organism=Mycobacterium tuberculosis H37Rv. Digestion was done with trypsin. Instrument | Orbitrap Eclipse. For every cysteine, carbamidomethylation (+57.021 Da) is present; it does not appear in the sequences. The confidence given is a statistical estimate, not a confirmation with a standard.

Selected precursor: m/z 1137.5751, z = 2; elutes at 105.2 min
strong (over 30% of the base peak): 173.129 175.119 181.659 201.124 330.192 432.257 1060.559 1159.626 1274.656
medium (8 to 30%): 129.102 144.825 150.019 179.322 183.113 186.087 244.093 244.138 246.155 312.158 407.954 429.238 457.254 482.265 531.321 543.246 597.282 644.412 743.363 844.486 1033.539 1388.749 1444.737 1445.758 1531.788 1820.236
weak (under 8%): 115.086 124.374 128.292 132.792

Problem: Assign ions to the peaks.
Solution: 175.119 y1 +R, 246.155 y2 +A, 432.257 y4 +SV, 531.321 y5 +V, 644.412 y6 +L, 844.486 y8 +AE, 1060.559 y10 +SE, 1159.626 y11 +V, 1274.656 y12 +D, 1444.737 y14 +GI, 1531.788 y15 +S, 201.124 b2 +SI, 429.238 b4 +EV, 743.363 b7 +ANE, 183.113 b2-H2O, 312.158 b3-H2O, 482.265 b5-H2O, 597.282 b6-NH3, 173.129 a2, 186.087 int. AN, 244.093 int. NE

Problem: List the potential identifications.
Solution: SIEVANESGIDVSEAELVSVAR [0.99]

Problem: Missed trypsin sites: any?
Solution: No missed sites.

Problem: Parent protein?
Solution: Endoribonuclease YbeY (ybeY, P9WGX9), residues 2 to 23.

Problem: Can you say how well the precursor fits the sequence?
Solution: Error in ppm: -1.3 (calculated m/z 1137.5766).

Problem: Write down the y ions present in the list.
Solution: y1, y2, y4, y5, y6, y8, y10, y11, y12, y14 and y15.